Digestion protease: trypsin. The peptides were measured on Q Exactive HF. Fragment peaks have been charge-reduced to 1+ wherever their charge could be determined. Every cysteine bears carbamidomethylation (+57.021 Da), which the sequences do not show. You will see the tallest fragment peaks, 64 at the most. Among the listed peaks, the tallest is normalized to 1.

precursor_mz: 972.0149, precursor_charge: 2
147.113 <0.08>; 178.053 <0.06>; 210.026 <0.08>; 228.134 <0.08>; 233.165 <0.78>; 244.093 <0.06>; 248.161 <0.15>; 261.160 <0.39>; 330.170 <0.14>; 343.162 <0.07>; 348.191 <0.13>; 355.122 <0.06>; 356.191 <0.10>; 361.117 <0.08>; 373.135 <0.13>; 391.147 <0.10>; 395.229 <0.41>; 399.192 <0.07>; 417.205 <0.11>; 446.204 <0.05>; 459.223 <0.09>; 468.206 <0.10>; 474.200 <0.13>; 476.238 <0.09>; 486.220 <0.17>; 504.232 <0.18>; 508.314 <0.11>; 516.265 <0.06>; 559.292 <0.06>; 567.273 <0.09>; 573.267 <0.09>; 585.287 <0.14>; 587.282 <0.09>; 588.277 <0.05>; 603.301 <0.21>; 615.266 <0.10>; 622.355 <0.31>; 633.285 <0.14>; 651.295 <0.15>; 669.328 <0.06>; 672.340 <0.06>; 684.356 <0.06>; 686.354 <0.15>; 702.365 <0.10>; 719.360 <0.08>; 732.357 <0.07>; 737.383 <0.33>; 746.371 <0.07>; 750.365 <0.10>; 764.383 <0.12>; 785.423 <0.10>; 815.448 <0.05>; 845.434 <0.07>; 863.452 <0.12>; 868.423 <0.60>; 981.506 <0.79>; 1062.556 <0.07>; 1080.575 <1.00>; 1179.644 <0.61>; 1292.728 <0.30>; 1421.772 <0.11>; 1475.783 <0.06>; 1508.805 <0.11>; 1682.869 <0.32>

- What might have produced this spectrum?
  FISSSELVVLMDNIFTK, almost certain, 99%

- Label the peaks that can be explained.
  y1 at 147.113; internal NI at 228.134; a2 at 233.165; y2 at 248.161; b2 at 261.160; internal DNI at 343.162; b3 at 348.191; internal MDN at 361.117; internal SSSE at 391.147; y3 at 395.229; internal LMDN at 474.200; y4 at 508.314; y5 at 622.355; b6-H2O at 633.285; b6 at 651.295; y6 at 737.383; b7-H2O at 746.371; b7 at 764.383; b8-H2O at 845.434; b8 at 863.452; y7 at 868.423; y8 at 981.506; y9-H2O at 1062.556; y9 at 1080.575; y10 at 1179.644; y11 at 1292.728; y12 at 1421.772; y13 at 1508.805; y15 at 1682.869

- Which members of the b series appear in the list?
  b2, b3, b6, b7 and b8.

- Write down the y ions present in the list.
  y1, y2, y3, y4, y5, y6, y7, y8, y9, y10, y11, y12, y13 and y15.

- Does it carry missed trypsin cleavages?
  Count: 0.

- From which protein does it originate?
  ADP-ribosylation factor guanine nucleotide-exchange factor SEC7 (SEC7, P11075, Saccharomyces cerevisiae), residues 1261 to 1277.